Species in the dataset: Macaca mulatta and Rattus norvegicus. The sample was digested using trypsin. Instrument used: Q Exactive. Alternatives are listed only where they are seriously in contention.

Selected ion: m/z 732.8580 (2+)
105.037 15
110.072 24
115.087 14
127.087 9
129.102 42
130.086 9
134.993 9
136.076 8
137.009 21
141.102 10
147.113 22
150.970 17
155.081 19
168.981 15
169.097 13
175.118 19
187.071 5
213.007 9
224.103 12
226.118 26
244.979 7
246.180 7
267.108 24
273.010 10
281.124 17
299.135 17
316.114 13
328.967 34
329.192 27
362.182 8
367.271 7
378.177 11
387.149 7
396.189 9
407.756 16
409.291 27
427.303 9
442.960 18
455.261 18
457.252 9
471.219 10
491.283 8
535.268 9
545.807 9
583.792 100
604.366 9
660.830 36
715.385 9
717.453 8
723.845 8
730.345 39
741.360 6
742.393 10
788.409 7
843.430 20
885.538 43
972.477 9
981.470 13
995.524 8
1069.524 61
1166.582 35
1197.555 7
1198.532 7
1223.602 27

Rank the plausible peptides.
SGPGPPELGSEQPGR (99%)

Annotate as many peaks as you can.
127.087  GP-28 internal
155.081  GP internal
175.118  y1
224.103  b3-18
226.118  QP internal
281.124  b4-18
299.135  b4
329.192  y3
378.177  b5-18
396.189  b5
457.252  y4
535.268  y10^2
583.792  y11^2
660.830  y13^2
723.845  parent-18^2
730.345  y7
843.430  y8
972.477  y9
1069.524  y10
1166.582  y11
1223.602  y12

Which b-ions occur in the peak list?
b4 and b5.

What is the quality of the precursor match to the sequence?
The deviation from the calculated m/z of 732.8575 is +0.7 ppm.